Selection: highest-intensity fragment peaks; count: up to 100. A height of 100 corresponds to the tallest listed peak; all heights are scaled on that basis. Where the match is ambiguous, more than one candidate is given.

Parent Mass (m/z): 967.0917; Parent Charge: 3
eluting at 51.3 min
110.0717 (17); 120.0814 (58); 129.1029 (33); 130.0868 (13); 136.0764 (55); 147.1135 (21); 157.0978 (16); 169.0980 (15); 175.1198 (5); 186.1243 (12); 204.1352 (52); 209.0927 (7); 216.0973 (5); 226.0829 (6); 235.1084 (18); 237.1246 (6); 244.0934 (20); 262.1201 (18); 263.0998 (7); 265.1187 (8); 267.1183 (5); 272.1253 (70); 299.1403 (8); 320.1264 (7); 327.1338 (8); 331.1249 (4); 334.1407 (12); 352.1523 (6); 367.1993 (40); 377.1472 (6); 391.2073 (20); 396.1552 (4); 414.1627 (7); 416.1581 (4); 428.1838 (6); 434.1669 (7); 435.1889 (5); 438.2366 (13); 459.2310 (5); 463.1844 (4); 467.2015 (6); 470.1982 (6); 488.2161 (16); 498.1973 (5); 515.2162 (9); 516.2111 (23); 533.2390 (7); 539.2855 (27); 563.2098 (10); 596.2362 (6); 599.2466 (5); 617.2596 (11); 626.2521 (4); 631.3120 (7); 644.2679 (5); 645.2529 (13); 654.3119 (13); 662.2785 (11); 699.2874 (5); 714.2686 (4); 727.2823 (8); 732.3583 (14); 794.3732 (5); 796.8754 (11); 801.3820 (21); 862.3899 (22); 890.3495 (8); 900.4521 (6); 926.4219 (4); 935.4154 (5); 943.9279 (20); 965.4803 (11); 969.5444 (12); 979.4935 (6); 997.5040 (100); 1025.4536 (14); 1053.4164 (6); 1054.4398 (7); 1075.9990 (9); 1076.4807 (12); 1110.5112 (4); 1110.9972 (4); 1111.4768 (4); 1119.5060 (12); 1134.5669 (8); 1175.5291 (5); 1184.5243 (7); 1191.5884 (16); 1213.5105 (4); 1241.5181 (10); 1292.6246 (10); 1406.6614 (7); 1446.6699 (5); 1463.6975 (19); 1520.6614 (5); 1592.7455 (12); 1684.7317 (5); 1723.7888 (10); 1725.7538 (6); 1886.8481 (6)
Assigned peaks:
y1 +K	147.1135
y2 +G	204.1352
y3 +Y	367.1993
y4 +A	438.2366
y5 +T	539.2855
y6 +D	654.3119
y7 +F	801.3820
y8 +V	900.4521
y9 +P	997.5040
y10 +H	1134.5669
y11 +G	1191.5884
y12 +T	1292.6246
y14 +GN	1463.6975
y14++	732.3583
y15 +E	1592.7455
y15++	796.8754
y16 +M	1723.7888
y16++	862.3899
y17 +Y	1886.8481
y17++	943.9279
y18++ +Y	1025.4536
y20++ +ST	1119.5060
b2 +VG	157.0978
b3 +D	272.1253
b5 +FN	533.2390
b6 +E	662.2785
y1-NH3	130.0868
y2-H2O	186.1243
y9-H2O	979.4935
y14-NH3	1446.6699
y17-NH3++	935.4154
b5-NH3	516.2111
b6-H2O	644.2679
b6-NH3	645.2529
a2	129.1029
NT internal	216.0973
NE-H2O internal	226.0829
AY internal	235.1084
TY-CO internal	237.1246
NE internal	244.0934
FN internal	262.1201
TY internal	265.1187
YY-CO internal	299.1403
GDF internal	320.1264
YY internal	327.1338
NES internal	331.1249
STY-H2O internal	334.1407
STY internal	352.1523
DFN internal	377.1472
TYY internal	428.1838
GDFN internal	434.1669
FDTA internal	435.1889
STYY internal	515.2162
PVFDTA internal	631.3120
immonium H	110.0717
immonium F	120.0814
immonium Y	136.0764
Interpretation: VGDFNESTYYMEGNTGHPVFDTAYGK (0.99)
Mods: none; Molecular formula: C129H179N31O44S; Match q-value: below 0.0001; Observed mass: 2898.253 Da; Stretches of unproven order: V1-G2, F4-N5, S7-T8, G13-N14

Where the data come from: Digestion: trypsin. Which fragmentation method? HCD.